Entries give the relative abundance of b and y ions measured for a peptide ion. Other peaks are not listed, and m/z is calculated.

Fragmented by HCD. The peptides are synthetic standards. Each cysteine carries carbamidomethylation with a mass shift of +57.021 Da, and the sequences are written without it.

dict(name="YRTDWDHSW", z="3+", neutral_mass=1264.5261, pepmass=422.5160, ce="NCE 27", peaks=[
    (536.246, 100, "b4"),
    (544.215, 48, "y4"),
    (837.353, 24, "b6"),
    (205.097, 22, "y1"),
    (320.172, 21, "b2"),
    (730.294, 21, "y5"),
    (551.739, 20, "y8 2+"),
    (268.627, 17, "b4 2+"),
    (531.225, 15, "b8 2+"),
    (429.188, 14, "y3"),
    (487.709, 13, "b7 2+"),
    (292.129, 13, "y2"),
    (421.219, 8, "b3"),
    (361.666, 4, "b5 2+"),
    (722.326, 3, "b5"),
    (845.321, 3, "y6"),
    (365.651, 3, "y5 2+"),
    (419.180, 2, "b6 2+"),
    (423.164, 2, "y6 2+"),
    (160.589, 1, "b2 2+")
])

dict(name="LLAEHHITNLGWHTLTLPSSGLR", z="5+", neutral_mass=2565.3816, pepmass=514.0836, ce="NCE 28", peaks=[
    (308.674, 100, "y6 2+"),
    (519.289, 77, "y5"),
    (432.257, 58, "y4"),
    (613.328, 51, "b16 3+"),
    (616.341, 48, "y6"),
    (345.224, 28, "y3"),
    (227.175, 25, "b2"),
    (919.489, 21, "b16 2+"),
    (541.951, 18, "b14 3+"),
    (579.646, 14, "b15 3+"),
    (515.277, 10, "b9 2+"),
    (175.119, 7, "y1"),
    (761.899, 7, "b13 2+"),
    (868.965, 6, "b15 2+"),
    (701.373, 6, "b6"),
    (216.632, 6, "y4 2+"),
    (600.330, 5, "b11 2+"),
    (508.269, 5, "b13 3+"),
    (571.819, 5, "b10 2+"),
    (458.256, 5, "b8 2+"),
    (288.203, 5, "y2"),
    (651.023, 4, "b17 3+"),
    (564.314, 4, "b5"),
    (407.732, 3, "b7 2+"),
    (298.213, 2, "b3"),
    (351.190, 2, "b6 2+"),
    (814.457, 2, "b7"),
    (976.031, 1, "b17 2+"),
    (693.370, 1, "b12 2+"),
    (427.255, 1, "b4"),
    (173.116, 1, "y3 2+")
])

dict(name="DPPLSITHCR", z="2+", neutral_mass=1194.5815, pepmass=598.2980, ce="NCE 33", peaks=[
    (540.785, 100, "y9 2+"),
    (983.509, 97, "y8"),
    (773.372, 50, "y6"),
    (492.258, 38, "y8 2+"),
    (886.456, 27, "y7"),
    (213.087, 24, "b2"),
    (573.256, 21, "y4"),
    (310.140, 16, "b3"),
    (686.340, 15, "y5"),
    (175.119, 13, "y1"),
    (335.150, 10, "y2"),
    (472.209, 10, "y3"),
    (423.224, 3, "b4"),
    (387.190, 3, "y6 2+"),
    (443.732, 2, "y7 2+")
])

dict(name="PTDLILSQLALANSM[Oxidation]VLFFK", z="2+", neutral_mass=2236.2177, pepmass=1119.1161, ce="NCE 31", peaks=[
    (427.219, 100, "b4"),
    (314.135, 71, "b3"),
    (540.303, 55, "b5"),
    (653.387, 26, "b6"),
    (1256.671, 21, "y11"),
    (441.250, 20, "y3"),
    (800.438, 16, "y6"),
    (1185.634, 9, "y10"),
    (1369.755, 9, "y12"),
    (1072.550, 9, "y9"),
    (1584.830, 8, "b15"),
    (1584.845, 8, "y14"),
    (868.477, 8, "b8"),
    (294.181, 8, "y2"),
    (887.470, 7, "y7"),
    (1001.512, 7, "y8"),
    (554.334, 6, "y4"),
    (147.113, 6, "y1"),
    (199.108, 5, "b2")
])

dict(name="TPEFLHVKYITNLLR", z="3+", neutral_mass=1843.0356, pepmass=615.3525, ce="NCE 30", peaks=[
    (823.475, 100, "y13 2+"),
    (892.525, 88, "y7"),
    (616.378, 81, "y5"),
    (758.954, 65, "y12 2+"),
    (872.001, 61, "y14 2+"),
    (729.462, 48, "y6"),
    (628.877, 44, "y10 2+"),
    (199.108, 40, "b2"),
    (1020.620, 37, "y8"),
    (510.814, 27, "y8 2+"),
    (515.330, 22, "y4"),
    (685.419, 21, "y11 2+"),
    (175.119, 19, "y1"),
    (558.298, 17, "b9 2+"),
    (1119.688, 15, "y9"),
    (614.840, 13, "b10 2+"),
    (725.362, 12, "b6"),
    (328.150, 12, "b3"),
    (560.348, 11, "y9 2+"),
    (476.766, 8, "b8 2+"),
    (363.184, 8, "b6 2+"),
    (475.219, 8, "b4"),
    (288.203, 7, "y2"),
    (1256.747, 7, "y10"),
    (401.287, 3, "y3"),
    (365.235, 3, "y6 2+"),
    (588.303, 3, "b5"),
    (1115.588, 3, "b9"),
    (665.364, 2, "b11 2+")
])

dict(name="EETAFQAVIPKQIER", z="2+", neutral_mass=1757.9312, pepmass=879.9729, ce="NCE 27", peaks=[
    (770.452, 100, "y6"),
    (1053.641, 51, "y9"),
    (883.536, 48, "y7"),
    (1181.700, 38, "y10"),
    (982.604, 37, "y8"),
    (664.888, 23, "y11 2+"),
    (1328.769, 18, "y11"),
    (750.930, 17, "y13 2+"),
    (777.341, 15, "b7"),
    (876.410, 14, "b8"),
    (700.406, 11, "y12 2+"),
    (431.177, 11, "b4"),
    (591.354, 9, "y10 2+"),
    (578.246, 9, "b5"),
    (989.494, 7, "b9"),
    (175.119, 7, "y1"),
    (360.140, 7, "b3"),
    (706.304, 7, "b6"),
    (545.304, 5, "y4"),
    (417.246, 4, "y3"),
    (1399.806, 4, "y12"),
    (304.162, 3, "y2"),
    (815.452, 3, "y14 2+"),
    (259.092, 3, "b2"),
    (1500.853, 3, "y13"),
    (1584.827, 2, "b14"),
    (673.399, 1, "y5"),
    (527.324, 1, "y9 2+")
])

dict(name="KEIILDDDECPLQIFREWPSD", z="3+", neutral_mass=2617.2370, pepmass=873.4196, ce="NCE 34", peaks=[
    (318.130, 100, "y3"),
    (936.421, 19, "y7"),
    (1049.505, 18, "y8"),
    (484.313, 17, "b4"),
    (371.229, 17, "b3"),
    (221.077, 15, "y2"),
    (1071.520, 13, "b9"),
    (597.397, 12, "b5"),
    (1177.564, 12, "y9"),
    (1231.551, 11, "b10"),
    (789.353, 8, "y6"),
    (258.145, 8, "b2"),
    (1058.025, 7, "b17 2+"),
    (942.478, 7, "b8"),
    (712.424, 5, "b6"),
    (504.209, 4, "y4"),
    (827.451, 4, "b7"),
    (1151.065, 4, "b18 2+"),
    (1387.700, 3, "y11"),
    (134.045, 3, "y1"),
    (536.264, 2, "b9 2+"),
    (1290.648, 2, "y10"),
    (694.354, 2, "y11 2+"),
    (993.504, 2, "b16 2+"),
    (616.279, 2, "b10 2+")
])

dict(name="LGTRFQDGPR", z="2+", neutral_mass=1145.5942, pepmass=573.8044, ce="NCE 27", peaks=[
    (329.193, 100, "y3"),
    (818.416, 93, "b7"),
    (175.119, 4, "y1"),
    (719.347, 4, "y6"),
    (875.437, 3, "b8"),
    (875.448, 3, "y7"),
    (517.262, 2, "y9 2+"),
    (972.490, 2, "b9"),
    (428.262, 2, "b4"),
    (572.279, 1, "y5"),
    (444.220, 1, "y4"),
    (171.113, 1, "b2")
])